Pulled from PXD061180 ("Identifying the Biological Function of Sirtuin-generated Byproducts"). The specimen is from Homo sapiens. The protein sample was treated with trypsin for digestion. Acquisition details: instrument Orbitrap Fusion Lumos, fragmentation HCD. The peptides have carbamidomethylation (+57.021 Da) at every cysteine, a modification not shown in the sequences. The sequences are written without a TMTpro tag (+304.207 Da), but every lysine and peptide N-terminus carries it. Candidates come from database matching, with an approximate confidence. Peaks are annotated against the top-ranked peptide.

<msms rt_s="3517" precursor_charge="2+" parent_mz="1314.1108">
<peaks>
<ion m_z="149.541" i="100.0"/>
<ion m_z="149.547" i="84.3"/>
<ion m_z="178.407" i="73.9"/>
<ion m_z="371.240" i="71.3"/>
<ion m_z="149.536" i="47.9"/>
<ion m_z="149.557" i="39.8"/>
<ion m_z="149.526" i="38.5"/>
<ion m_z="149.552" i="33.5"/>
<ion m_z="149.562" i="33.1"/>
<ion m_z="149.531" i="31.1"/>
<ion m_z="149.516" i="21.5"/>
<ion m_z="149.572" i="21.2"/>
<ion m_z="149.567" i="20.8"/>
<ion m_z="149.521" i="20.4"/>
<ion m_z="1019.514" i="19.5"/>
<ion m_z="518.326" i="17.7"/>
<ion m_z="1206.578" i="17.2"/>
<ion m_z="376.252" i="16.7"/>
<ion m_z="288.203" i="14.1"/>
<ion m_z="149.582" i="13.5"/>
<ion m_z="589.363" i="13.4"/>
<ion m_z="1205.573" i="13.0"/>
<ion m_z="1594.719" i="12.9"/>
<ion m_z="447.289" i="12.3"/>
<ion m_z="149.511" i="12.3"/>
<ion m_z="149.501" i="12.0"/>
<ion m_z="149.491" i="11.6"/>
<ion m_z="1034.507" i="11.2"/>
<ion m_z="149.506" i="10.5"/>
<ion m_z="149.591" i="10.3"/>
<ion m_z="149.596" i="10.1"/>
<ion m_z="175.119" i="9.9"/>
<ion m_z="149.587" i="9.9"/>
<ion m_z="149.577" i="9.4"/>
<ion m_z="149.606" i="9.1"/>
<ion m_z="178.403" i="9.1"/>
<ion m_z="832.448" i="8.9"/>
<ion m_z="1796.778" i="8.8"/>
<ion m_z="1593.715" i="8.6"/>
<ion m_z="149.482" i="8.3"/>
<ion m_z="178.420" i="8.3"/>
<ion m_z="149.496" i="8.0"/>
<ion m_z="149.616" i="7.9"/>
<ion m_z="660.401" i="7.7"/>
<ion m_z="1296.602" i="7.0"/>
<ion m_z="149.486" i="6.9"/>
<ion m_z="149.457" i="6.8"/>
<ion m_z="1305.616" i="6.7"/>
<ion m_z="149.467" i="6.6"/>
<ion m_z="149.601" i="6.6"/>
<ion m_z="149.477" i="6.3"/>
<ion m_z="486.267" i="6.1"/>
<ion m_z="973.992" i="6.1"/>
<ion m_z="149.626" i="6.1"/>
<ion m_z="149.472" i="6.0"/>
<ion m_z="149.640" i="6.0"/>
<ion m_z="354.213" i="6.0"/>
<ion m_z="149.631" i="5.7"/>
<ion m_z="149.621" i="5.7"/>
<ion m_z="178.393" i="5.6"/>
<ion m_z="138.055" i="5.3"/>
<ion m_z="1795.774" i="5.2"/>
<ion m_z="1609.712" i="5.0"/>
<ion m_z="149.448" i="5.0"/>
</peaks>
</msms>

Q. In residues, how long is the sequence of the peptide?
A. The peptide has 23 residues.

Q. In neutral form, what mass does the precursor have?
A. First m/z − 1.00728, then × 2: 2626.207 Da.

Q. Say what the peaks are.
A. y1 = 175.119 | y3 = 371.240 | y4 = 486.267 | y9 = 1019.514 | y11 = 1205.573 | y14 = 1593.715 | y16 = 1795.774 | b1 = 376.252 | b2 = 447.289 | b3 = 518.326 | b4 = 589.363 | b5 = 660.401 | b7 = 832.448 | b9 = 1034.507 | y3-NH3 = 354.213 | y11 13C = 1206.578 | y14 13C = 1594.719 | y16 13C = 1796.778

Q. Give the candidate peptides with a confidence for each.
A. AAAAAGDSDSWDADAFSVEDPVR
Certainty: confident
Alternatives: nothing close

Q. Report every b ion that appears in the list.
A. b1, b2, b3, b4, b5, b7 and b9.

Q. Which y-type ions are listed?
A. y1, y3, y4, y9, y11, y14 and y16.

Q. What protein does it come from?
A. Eukaryotic translation initiation factor 3 subunit J (EIF3J, O75822), residues 4 to 26.

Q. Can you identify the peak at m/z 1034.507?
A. m/z 1034.507 is due to b9, that is, the first 9 residues (AAAAAGDSD), charge 1+.